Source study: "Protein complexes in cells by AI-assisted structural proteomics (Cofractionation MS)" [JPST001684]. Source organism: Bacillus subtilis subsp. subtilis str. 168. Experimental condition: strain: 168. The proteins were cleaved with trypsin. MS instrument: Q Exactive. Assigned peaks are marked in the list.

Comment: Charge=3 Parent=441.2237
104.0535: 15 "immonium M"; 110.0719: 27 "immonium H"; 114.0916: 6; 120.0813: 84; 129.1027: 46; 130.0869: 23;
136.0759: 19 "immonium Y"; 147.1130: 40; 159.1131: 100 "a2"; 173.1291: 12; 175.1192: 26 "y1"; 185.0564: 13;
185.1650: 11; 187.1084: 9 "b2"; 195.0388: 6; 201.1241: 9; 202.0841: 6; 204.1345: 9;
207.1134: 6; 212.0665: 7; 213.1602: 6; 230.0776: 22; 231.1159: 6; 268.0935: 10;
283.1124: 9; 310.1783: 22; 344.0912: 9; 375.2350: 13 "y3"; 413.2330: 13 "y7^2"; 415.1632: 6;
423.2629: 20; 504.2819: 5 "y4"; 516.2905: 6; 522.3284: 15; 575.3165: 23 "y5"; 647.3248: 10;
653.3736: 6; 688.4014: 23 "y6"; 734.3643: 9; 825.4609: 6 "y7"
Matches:
* SVM[+15.9949]YHLAESLR 0.99
Mods: oxidation on M3
Monoisotopic mass: 1320.6496 Da
Intensity explained: 39%
Cleavages seen: 7 of 10
Protein match: Methionine--tRNA ligase (metG, P37465)
Species: Bacillus subtilis